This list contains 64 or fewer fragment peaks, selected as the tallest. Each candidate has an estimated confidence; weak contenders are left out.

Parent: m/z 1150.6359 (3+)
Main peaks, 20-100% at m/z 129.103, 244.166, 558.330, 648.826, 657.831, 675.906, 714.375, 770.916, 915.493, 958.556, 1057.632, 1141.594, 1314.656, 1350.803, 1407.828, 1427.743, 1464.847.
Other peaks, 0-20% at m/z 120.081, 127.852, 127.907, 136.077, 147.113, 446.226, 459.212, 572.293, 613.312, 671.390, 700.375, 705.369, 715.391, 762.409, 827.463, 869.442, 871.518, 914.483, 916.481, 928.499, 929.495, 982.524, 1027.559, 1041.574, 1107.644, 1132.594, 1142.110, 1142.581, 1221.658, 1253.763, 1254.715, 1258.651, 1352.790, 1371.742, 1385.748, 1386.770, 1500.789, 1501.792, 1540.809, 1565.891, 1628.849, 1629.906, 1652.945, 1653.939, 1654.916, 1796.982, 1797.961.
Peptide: TSGLSPEKLNDTAILIGSSTGGPPVVSSIISNIPK [99%]
Elemental formula: C151H257N39O52
Calculated monoisotopic mass: 3448.8665 Da
Error: +5.6 ppm
Explained intensity: 67%
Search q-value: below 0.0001
Protein: Protein-glutamate methylesterase/protein-glutamine glutaminase (cheB, P62647)
Taxon: Methanococcus maripaludis
Measured neutral mass: 3448.886 Da
Residues the ladder does not order: T1-S5, P6-N10, T12-A13, G17-S18, P24-V25, S28-I30, S31-I33
Peaks accounted for: [(129.103, "y(1)-18"), (147.113, "y(1)"), (244.166, "y(2)"), (446.226, "b(5)"), (558.330, "y(5)"), (613.312, "b(12)-18^2+"), (648.826, "b(13)-18^2+"), (657.831, "b(13)^2+"), (675.906, "y(13)^2+"), (705.369, "b(14)-18^2+"), (714.375, "b(14)^2+"), (762.409, "b(15)-17^2+"), (770.916, "b(15)^2+"), (827.463, "b(16)^2+"), (871.518, "y(8)"), (958.556, "y(9)"), (1027.559, "b(10)"), (1057.632, "y(10)"), (1142.581, "b(11)"), (1253.763, "y(12)"), (1314.656, "b(13)"), (1350.803, "y(13)"), (1407.828, "y(14)"), (1427.743, "b(14)"), (1464.847, "y(15)"), (1540.809, "b(15)"), (1565.891, "y(16)"), (1652.945, "y(17)"), (1796.982, "y(19)"), (1797.961, "b(18)")]
Probable second peptide in the scan: LSEELVKELTELPVEELAEK (2+, m/z 1149.63): b(4) 459.212, b(5) 572.293, y(8) 914.483, b(8) 928.499

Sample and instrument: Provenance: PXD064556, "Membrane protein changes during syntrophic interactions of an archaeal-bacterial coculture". Species in the dataset: Nitratidesulfovibrio vulgaris str. Hildenborough and Methanococcus maripaludis S2. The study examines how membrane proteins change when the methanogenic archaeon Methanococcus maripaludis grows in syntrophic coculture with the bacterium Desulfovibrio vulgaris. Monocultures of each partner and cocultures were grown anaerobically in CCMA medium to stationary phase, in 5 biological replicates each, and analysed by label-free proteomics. Conditions of this sample: treatment: monoculture; material: whole cells; medium: CCMA medium, anaerobic, 37 °C; time: stationary phase. Digestion of the proteins employed trypsin. Precursors were fragmented using HCD; instrument: Orbitrap Exploris 480.